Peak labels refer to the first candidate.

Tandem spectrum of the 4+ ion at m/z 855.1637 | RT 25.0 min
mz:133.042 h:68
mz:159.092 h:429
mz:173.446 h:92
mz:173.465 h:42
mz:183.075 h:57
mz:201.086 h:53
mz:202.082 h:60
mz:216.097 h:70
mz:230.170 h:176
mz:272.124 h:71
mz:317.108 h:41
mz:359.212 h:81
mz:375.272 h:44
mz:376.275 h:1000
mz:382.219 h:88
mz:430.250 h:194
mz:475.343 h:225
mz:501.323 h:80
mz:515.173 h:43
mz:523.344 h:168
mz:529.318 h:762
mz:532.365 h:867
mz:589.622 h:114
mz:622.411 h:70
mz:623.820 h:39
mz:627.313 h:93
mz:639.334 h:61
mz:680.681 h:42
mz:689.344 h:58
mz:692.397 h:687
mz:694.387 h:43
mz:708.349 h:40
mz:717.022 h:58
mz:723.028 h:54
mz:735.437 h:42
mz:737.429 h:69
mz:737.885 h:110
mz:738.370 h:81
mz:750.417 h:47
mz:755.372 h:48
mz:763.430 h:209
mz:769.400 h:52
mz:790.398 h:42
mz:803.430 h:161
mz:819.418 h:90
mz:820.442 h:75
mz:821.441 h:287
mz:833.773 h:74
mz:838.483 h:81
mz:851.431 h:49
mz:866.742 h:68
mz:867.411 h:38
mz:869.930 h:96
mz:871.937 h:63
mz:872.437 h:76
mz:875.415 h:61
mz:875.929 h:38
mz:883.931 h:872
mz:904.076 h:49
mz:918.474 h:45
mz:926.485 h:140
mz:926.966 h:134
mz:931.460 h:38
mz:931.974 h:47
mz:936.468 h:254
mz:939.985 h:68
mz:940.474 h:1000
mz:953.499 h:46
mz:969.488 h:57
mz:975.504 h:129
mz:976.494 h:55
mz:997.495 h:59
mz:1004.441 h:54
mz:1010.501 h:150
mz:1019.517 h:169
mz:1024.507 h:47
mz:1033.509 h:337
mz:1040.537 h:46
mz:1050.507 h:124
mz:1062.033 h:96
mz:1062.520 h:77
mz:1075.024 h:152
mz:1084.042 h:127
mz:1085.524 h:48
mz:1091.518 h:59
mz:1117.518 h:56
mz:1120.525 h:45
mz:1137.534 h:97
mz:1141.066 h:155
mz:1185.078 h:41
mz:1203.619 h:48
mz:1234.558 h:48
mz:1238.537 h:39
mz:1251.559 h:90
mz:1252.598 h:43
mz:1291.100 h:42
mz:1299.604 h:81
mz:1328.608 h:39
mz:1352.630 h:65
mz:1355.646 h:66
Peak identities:
y1 376.275
y2 475.343
y3 532.365
y4 692.397
y5 821.441
y6 936.468
y7 1050.507
y8 1137.534
y10 1352.630
b1 359.212
b2 430.250
b3 529.318
b5 763.430
b5++ 382.219
b7 975.504
b9++ 623.820
b11++ 737.885
b12++ 819.418
b13++ 883.931
b13+++ 589.622
b14++ 940.474
b14+++ 627.313
b15++ 1033.509
b15+++ 689.344
b16++ 1084.042
b16+++ 723.028
b17++ 1141.066
y5-H2O 803.430
y8-NH3 1120.525
y9-NH3 1234.558
b13-NH3++ 875.415
b14-H2O++ 931.460
b15-H2O++ 1024.507
b16-H2O++ 1075.024
a3 501.323
a5 735.437
internal NS 202.082
internal TN 216.097
internal SND 317.108
Imm-C(cam) 133.042
Imm-W 159.092
tag ion 230.170
Top hit: [TMT6plex]-EAVPHPDDRVEYELWTNSNDEC[Carbamidomethyl]GVK[TMT6plex]
ID confidence: 99%
Mods: a TMT 6/10/11-plex tag on the N-terminus, carbamidomethylation on C22 and a TMT 6/10/11-plex tag on K25
Formula: C142[13C]8H227N37[15N]2O50S
Calculated monoisotopic mass: 3416.6349 Da
Bond coverage: 20 of 24
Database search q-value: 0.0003
Measured neutral mass: 3416.626 Da
Order not shown by the fragments: P4-H5, P6-D7, D8-R9, V10-E11

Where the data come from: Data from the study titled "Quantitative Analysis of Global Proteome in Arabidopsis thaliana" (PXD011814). The sample under study is from Arabidopsis thaliana. Liquid nitrogen grinding, urea lysis, TCA precipitation, trypsin digestion, TMT 6-plex labelling, high pH RP-HPLC into 18 fractions, nanoLC-MS/MS on Q Exactive with EASY-nLC 1000. Conditions of this sample: material: seedling. enzyme=trypsin. Fragmentation by HCD; spectra measured on Q Exactive.